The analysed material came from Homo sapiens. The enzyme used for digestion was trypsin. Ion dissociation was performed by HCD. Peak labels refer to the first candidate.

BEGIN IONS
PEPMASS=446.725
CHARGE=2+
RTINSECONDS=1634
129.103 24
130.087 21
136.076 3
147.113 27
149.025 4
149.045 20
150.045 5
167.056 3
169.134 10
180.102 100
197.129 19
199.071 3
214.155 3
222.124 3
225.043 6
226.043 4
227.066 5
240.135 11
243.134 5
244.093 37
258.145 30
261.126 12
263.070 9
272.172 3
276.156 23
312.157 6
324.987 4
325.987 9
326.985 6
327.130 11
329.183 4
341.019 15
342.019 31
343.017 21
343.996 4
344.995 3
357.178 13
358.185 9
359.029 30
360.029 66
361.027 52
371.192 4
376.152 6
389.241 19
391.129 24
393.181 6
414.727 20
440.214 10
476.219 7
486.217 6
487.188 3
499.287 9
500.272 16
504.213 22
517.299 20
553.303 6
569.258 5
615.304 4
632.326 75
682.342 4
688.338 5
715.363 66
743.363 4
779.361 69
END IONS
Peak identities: 147.113 -> y1, 276.156 -> y2, 389.241 -> y3, 517.299 -> y4, 632.326 -> y5, 779.361 -> y6, 261.126 -> b2, 376.152 -> b3, 504.213 -> b4, 129.103 -> y1-H2O, 130.087 -> y1-NH3, 258.145 -> y2-H2O, 499.287 -> y4-H2O, 500.272 -> y4-NH3, 615.304 -> y5-NH3, 715.363 -> y6-CH4SO, 197.129 -> b2-CH4SO, 312.157 -> b3-CH4SO, 440.214 -> b4-CH4SO, 487.188 -> b4-NH3, 553.303 -> b5-CH4SO, 682.342 -> b6-CH4SO, 476.219 -> a4, 414.727 -> precursor-CH4SO 2+, 357.178 -> int(DQI), 371.192 -> int(QIE), 391.129 -> int(M(+15.99)DQ), 486.217 -> int(DQIE)
Call: IM(+15.99)DQIEK
Assignment confidence: very high, 99%
Other candidates: n/a
Chemical formula: C37H65N9O14S
Cleavages seen: 6 of 6
Species: Homo sapiens
Measured neutral mass: 891.435 Da